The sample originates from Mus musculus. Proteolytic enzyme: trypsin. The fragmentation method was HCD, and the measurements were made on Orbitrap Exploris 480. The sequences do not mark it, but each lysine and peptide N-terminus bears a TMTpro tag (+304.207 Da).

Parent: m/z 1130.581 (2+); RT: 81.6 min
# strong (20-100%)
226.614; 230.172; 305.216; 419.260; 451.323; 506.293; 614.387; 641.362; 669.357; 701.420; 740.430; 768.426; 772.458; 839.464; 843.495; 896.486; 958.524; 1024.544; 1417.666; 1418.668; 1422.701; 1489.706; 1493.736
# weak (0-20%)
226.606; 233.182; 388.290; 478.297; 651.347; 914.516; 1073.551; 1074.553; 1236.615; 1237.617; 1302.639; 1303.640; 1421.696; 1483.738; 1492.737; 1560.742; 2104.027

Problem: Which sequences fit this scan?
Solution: NSYVAGQYDDAASYK
Confidence: 99%

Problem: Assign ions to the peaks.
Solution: cleaved tag 305.216, b1 419.260, y1 451.323, a2 478.297, b2 506.293, y2 614.387, a3 641.362, b3-H2O 651.347, b3 669.357, y3 701.420, a4 740.430, b4 768.426, y4 772.458, b5 839.464, y5 843.495, b6 896.486, y6 958.524, b7 1024.544, y7 1073.551, y7 iso1 1074.553, y8 1236.615, y8 iso1 1237.617, b9 1302.639, b10 1417.666, b10 iso1 1418.668, y10 1421.696, y11 1492.737